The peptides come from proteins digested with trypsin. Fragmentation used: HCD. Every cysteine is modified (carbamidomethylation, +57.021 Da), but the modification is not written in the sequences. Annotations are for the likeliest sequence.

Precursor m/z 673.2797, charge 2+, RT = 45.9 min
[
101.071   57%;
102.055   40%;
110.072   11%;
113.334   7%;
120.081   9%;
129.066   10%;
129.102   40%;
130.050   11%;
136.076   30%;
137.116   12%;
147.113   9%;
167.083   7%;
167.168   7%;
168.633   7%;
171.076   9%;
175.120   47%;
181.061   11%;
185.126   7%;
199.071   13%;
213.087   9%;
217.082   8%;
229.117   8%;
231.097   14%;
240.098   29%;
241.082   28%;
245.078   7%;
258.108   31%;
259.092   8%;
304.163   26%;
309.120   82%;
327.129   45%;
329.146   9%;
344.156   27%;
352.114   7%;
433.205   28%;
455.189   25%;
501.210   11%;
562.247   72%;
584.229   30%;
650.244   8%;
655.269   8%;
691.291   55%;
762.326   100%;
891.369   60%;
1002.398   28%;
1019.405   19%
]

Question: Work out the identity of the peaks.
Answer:
  175.120 y(1)
  304.163 y(2)
  433.205 y(3)
  562.247 y(4)
  691.291 y(5)
  762.326 y(6)
  891.369 y(7)
  199.071 b(2)
  327.129 b(3)
  455.189 b(4)
  584.229 b(5)
  655.269 b(6)
  1002.398 y(8)-17
  501.210 y(8)-18^2
  181.061 b(2)-18
  309.120 b(3)-18
  171.076 a(2)
  231.097 internal-EE-28
  240.098 internal-QE-18
  241.082 internal-EE-18
  258.108 internal-QE
  259.092 internal-EE
  329.146 internal-QEA
  344.156 internal-SQQ
  101.071 imm Q
  102.055 imm E

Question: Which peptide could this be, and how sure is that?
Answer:
1. (-17.03)-QSQQEAEEEER: 0.99

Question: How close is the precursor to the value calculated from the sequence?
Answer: m/z (calc) = 673.2788; error = +1.4 ppm.

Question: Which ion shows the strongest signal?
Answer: m/z 762.326 is assigned as y(6), that is, the last 6 residues (AEEEER), charge 1+.

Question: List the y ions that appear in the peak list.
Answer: y1, y2, y3, y4, y5, y6 and y7.

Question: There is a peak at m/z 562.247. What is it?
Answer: m/z 562.247 is identified as y(4), representing the last 4 residues (EEER), charge 1+.